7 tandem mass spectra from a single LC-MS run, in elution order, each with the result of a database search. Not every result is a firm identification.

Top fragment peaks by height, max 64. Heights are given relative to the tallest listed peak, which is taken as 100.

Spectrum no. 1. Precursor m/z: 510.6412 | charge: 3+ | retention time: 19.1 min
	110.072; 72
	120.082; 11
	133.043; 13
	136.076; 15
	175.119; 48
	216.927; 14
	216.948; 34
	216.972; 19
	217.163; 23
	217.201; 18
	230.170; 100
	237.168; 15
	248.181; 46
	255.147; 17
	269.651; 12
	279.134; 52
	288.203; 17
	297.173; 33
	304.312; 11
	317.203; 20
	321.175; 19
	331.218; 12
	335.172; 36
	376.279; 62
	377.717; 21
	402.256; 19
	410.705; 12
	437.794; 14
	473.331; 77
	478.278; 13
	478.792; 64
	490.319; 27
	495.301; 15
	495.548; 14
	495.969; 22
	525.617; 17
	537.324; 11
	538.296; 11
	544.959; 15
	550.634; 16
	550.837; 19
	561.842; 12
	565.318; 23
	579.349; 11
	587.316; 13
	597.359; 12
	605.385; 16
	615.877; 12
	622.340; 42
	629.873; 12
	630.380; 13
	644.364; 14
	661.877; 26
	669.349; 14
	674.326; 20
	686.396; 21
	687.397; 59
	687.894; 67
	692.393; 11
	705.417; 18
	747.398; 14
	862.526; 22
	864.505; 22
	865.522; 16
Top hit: [TMT6plex]-SISK[TMT6plex]PEGTPR - 90%
Mods: a TMT 6/10/11-plex tag on the N-terminus and a TMT 6/10/11-plex tag on K4
Calculated mass: 1528.8979 Da
Measured neutral mass: 1528.902 Da
Order not shown by the fragments: I2-K4, P5-E6
Peak assignments: y1 at 175.12, intact tag at 230.17, y2-NH3 at 255.15, b1 at 317.20, b4 2+ at 437.79, b6 2+ at 550.84, b7 2+ at 579.35, b8 2+ at 629.87, b8 2+ isotope at 630.38

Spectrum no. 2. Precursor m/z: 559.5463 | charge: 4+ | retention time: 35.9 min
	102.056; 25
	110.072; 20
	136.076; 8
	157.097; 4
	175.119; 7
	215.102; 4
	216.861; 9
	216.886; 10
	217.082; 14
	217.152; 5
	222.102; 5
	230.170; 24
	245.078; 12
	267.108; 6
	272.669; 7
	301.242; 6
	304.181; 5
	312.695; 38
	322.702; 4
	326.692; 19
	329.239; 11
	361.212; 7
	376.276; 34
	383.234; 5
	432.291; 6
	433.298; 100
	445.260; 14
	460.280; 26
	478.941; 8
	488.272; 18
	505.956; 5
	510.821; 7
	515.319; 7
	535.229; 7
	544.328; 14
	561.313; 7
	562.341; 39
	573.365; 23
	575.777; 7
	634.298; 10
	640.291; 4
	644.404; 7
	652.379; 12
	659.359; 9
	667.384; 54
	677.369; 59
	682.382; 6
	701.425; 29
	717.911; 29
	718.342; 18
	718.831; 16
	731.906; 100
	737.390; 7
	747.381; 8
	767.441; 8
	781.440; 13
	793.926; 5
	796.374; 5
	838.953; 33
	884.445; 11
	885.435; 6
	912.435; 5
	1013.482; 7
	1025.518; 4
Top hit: [TMT6plex]-MVLAGVGVEHEHLVEC[Carbamidomethyl]AR - 99%
Mods: a TMT 6/10/11-plex tag on the N-terminus and carbamidomethylation on C16
Calculated mass: 2234.1503 Da
Protein match: Mitochondrial-processing peptidase subunit alpha (Pmpca, P20069)
Measured neutral mass: 2234.156 Da
Order not shown by the fragments: G7-V8, E15-A17
Peak assignments: imm(E) at 102.06, imm(H) at 110.07, y1 at 175.12, intact tag at 230.17, b1 at 361.21, a2 at 432.29, b2 at 460.28, y4 at 535.23, b3 at 573.37, y9 2+ at 575.78, y5 at 634.30, y10 2+ at 640.29, b4 at 644.40, b5 at 701.43, y12 2+ at 718.34, y6 at 747.38, y7 at 884.45, y8 at 1013.48

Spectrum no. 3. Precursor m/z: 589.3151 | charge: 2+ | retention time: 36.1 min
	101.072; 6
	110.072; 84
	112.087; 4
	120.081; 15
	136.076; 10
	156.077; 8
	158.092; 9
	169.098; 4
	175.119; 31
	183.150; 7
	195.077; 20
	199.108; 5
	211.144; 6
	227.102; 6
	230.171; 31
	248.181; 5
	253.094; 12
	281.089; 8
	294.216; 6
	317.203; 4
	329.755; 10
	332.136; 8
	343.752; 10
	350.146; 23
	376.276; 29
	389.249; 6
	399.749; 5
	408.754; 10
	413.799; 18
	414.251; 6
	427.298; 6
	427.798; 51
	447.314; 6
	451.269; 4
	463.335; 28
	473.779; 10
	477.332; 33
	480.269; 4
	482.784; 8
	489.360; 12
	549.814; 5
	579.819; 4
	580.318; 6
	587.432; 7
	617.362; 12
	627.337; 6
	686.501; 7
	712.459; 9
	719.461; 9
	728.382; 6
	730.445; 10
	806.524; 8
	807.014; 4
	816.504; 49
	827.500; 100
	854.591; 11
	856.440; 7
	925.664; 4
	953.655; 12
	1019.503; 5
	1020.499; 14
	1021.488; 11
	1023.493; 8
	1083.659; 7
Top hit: [TMT6plex]-SYFTQFR - 90%
Mods: a TMT 6/10/11-plex tag on the N-terminus
Calculated mass: 1176.6130 Da
Protein match: PX domain-containing protein kinase-like protein (Pxk, Q4FZZ1)
Measured neutral mass: 1176.616 Da
Order not shown by the fragments: none
Peak assignments: imm(Q) at 101.07, imm(R-NH3) at 112.09, imm(F) at 120.08, imm(Y) at 136.08, y1-NH3 at 158.09, y1 at 175.12, intact tag at 230.17, b1 at 317.20, b2 at 480.27, precursor-H2O 2+ at 580.32, b3 at 627.34, b4 at 728.38, b5 at 856.44

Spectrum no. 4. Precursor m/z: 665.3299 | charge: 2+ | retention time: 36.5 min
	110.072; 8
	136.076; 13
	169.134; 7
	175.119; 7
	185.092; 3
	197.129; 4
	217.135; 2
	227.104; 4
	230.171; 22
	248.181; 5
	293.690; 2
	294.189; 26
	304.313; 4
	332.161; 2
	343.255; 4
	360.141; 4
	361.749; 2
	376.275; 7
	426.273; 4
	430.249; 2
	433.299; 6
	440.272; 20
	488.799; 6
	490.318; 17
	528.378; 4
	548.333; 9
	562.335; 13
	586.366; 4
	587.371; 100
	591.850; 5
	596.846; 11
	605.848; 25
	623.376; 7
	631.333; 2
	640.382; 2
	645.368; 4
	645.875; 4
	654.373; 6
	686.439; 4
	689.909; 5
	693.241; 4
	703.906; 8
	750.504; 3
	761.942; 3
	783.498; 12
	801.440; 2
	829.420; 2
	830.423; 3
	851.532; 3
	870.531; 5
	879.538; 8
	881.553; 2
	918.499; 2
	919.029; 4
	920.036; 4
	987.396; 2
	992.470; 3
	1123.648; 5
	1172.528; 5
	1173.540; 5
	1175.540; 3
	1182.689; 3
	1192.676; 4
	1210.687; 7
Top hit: [TMT6plex]-LYC[Carbamidomethyl]YYYR - 90%
Mods: a TMT 6/10/11-plex tag on the N-terminus and carbamidomethylation on C3
Calculated mass: 1328.6426 Da
Protein match: Protein O-glucosyltransferase 3 (Poglut3, Q566E5)
Measured neutral mass: 1328.645 Da
Order not shown by the fragments: Y2-Y4
Peak assignments: imm(Y) at 136.08, y1 at 175.12, intact tag at 230.17, b1 at 343.26, b4 at 829.42, y6 at 987.40, b5 at 992.47
Probably mixed in: [TMT6plex]-K[TMT6plex]YEPFSPVPGGK[TMT6plex]/3 at m/z 665.06, with y1 at 376.28, y2 at 433.30, y3 at 490.32, y4 at 587.37, y5 at 686.44, b3 at 879.54, b5 at 1123.65, b6 at 1210.69

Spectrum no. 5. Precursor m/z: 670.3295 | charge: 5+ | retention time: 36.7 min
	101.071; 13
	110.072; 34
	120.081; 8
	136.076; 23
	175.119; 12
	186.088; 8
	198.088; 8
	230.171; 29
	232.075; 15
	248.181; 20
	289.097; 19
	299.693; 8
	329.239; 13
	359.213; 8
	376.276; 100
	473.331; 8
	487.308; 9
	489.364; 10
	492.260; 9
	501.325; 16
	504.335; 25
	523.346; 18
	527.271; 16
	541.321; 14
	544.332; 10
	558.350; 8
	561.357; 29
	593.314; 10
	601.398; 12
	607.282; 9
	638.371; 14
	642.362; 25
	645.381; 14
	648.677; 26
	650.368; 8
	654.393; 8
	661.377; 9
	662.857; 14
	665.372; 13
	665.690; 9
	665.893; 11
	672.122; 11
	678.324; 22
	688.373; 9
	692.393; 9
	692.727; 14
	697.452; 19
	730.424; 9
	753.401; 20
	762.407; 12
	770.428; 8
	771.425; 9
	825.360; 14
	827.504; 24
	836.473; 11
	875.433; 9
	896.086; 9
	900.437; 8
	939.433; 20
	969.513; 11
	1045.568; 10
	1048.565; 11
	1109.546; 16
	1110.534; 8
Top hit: [TMT6plex]-VPFDAATLHTSTAMAAQHGM[Oxidation]DDDGTGQK[TMT6plex] - 50% or [TMT6plex]-VPFDAATLHTSTAM[Oxidation]AAQHGMDDDGTGQK[TMT6plex] - 40%
Protein match: Gelsolin (Gsn, Q68FP1)
Measured neutral mass: 3346.611 Da
Peak assignments, assuming the first: imm(Q) at 101.07, imm(H) at 110.07, imm(F) at 120.08, intact tag at 230.17, b1 at 329.24, y1 at 376.28, y2-NH3 at 487.31, y2 at 504.34, y3-NH3 at 544.33, y3 at 561.36, y4-NH3 at 645.38, b4 at 688.37, b13-H2O 2+ at 762.41, b13 2+ at 771.43, b24 3+ at 896.09, y16 2+ at 939.43

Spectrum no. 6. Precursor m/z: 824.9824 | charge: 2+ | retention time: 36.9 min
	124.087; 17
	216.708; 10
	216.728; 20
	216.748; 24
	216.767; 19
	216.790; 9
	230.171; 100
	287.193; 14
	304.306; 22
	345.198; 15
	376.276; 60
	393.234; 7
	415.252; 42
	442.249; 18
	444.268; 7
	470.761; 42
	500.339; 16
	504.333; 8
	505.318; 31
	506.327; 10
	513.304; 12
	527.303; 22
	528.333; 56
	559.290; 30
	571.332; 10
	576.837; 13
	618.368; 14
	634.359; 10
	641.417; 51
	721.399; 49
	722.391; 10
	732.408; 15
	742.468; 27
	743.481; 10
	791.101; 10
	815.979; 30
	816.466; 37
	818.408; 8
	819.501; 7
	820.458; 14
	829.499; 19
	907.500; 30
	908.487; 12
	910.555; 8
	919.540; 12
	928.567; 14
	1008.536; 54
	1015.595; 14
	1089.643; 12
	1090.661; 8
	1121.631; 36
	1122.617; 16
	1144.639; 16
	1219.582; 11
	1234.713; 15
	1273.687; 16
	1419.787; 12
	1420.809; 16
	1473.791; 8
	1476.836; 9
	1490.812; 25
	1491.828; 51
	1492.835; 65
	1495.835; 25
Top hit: [TMT6plex]-GQLLTSVSEEK[TMT6plex] - 99%
Mods: a TMT 6/10/11-plex tag on the N-terminus and a TMT 6/10/11-plex tag on K11
Calculated mass: 1647.9449 Da
Protein match: Proenkephalin-B (Pdyn, P06300)
Measured neutral mass: 1647.950 Da
Order not shown by the fragments: none
Peak assignments: intact tag at 230.17, b1 at 287.19, y1 at 376.28, b2 at 415.25, a3 at 500.34, y2 at 505.32, b3 at 528.33, y3 at 634.36, b4 at 641.42, y4 at 721.40, b5 at 742.47, precursor-H2O 2+ at 815.98, precursor-NH3 2+ at 816.47, y5 at 820.46, b6 at 829.50, y6 at 907.50, b7-H2O at 910.56, b7 at 928.57, y7 at 1008.54, b8 at 1015.60, y8 at 1121.63, b9 at 1144.64, y9 at 1234.71, b10 at 1273.69

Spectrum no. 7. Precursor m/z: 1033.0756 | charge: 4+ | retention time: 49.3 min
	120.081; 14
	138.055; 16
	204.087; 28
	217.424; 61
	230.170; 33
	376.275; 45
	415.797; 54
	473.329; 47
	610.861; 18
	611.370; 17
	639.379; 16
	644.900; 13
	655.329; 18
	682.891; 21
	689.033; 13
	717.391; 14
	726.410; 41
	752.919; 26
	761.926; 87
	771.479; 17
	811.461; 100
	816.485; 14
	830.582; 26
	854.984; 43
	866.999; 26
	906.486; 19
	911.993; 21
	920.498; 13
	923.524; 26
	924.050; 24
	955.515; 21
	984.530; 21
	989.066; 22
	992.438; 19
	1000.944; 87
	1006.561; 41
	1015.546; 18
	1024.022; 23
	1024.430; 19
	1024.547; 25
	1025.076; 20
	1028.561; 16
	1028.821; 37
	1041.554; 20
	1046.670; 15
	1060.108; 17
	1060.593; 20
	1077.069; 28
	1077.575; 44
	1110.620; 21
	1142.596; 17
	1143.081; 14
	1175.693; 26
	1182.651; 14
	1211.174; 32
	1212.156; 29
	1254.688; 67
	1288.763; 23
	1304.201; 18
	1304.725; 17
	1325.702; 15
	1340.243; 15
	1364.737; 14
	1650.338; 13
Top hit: [TMT6plex]-K[TMT6plex]APGFGGFGSSAVSGGSTAAMITETIIETDK[TMT6plex]PK[TMT6plex] - 99%
Mods: a TMT 6/10/11-plex tag on the N-terminus, a TMT 6/10/11-plex tag on K1, a TMT 6/10/11-plex tag on K31 and a TMT 6/10/11-plex tag on K33
Calculated mass: 4128.2588 Da
Protein match: Coatomer subunit delta (Arcn1, Q66H80)
Measured neutral mass: 4128.273 Da
Order not shown by the fragments: K1-F8, E24-I26, T29-D30
Peak assignments: imm(F) at 120.08, intact tag at 230.17, y1 at 376.28, y3 2+ at 415.80, y2 at 473.33, b8 2+ at 610.86, b9 2+ at 639.38, y7 2+ at 644.90, b10 2+ at 682.89, b11-H2O 2+ at 717.39, b11 2+ at 726.41, b12-H2O 2+ at 752.92, b12 2+ at 761.93, b13 2+ at 811.46, y10 2+ at 816.49, y3 at 830.58, b14 2+ at 854.98, y11 2+ at 867.00, b16 2+ at 911.99, b17 2+ at 955.52, y13 2+ at 989.07, precursor-H2O 4+ at 1028.56, precursor-NH3 4+ at 1028.82, b19 2+ at 1041.55, y5 at 1046.67, y15 2+ at 1060.11, b20 2+ at 1077.07, b20 2+ isotope at 1077.58, y16 2+ at 1110.62, b21 2+ at 1142.60, y6 at 1175.69, y18 2+ at 1182.65, y19 2+ at 1211.17, y20 2+ at 1254.69, y7 at 1288.76, y21 2+ at 1304.20, b30 2+ at 1650.34

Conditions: Organism: Rattus norvegicus. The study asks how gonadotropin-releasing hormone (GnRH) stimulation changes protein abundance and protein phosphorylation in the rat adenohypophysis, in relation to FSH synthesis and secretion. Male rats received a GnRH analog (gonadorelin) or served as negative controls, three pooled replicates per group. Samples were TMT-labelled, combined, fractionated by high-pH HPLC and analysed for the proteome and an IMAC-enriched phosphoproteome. Recorded for this sample: material: adenohypophysis; multiplexed conditions: negative control and GnRH (gonadorelin) treated. Enzyme: trypsin. Instrument: Q Exactive HF; fragmentation: HCD.